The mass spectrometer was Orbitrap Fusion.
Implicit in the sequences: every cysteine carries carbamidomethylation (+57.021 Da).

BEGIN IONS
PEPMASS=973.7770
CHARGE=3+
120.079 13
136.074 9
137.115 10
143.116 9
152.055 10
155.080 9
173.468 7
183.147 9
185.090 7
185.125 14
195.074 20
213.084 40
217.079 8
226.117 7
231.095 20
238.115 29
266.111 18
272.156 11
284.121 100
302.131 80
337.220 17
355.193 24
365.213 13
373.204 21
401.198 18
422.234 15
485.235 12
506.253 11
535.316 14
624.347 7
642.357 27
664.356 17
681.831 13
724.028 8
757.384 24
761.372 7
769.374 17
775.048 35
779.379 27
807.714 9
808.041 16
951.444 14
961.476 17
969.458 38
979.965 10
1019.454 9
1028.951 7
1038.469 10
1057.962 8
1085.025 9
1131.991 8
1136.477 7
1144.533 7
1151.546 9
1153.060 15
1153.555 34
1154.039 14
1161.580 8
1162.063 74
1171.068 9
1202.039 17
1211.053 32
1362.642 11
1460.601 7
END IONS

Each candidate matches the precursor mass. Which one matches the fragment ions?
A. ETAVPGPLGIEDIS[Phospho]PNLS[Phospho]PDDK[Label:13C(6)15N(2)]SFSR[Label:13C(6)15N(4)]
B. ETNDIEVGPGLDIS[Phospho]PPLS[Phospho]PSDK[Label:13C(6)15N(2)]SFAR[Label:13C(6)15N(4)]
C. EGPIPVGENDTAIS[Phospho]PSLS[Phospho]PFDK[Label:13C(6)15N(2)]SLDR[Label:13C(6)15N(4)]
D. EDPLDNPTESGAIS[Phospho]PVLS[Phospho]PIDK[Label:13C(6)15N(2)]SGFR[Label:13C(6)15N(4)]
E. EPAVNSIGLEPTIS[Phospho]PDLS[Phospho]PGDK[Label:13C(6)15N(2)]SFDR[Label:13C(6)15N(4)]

(A)
Matched ions (b and y): 10 for A, 2 for B, 6 for C, 2 for D and 1 for E.

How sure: 99%
Ions assigned: immonium F 120.08 | internal PG 155.08 | y_1 185.13 | b_2-H2O 213.08 | b_2 231.10 | y_2 272.16 | b_3-H2O 284.12 | b_3 302.13 | internal PGPL 365.21 | a_4 373.20 | b_4 401.20 | internal PGPLG 422.23 | y_8++ 485.24 | y_4 506.25 | internal PGPLGI 535.32 | y_5-H2O 624.35 | y_5 642.36 | y_12-H3PO4++ 681.83 | y_6 757.38 | y_8-H2O 951.44 | y_8 969.46 | y_18-H3PO4++ 1028.95 | b_23-H3PO4++ 1202.04 | y_22-H3PO4++ 1211.05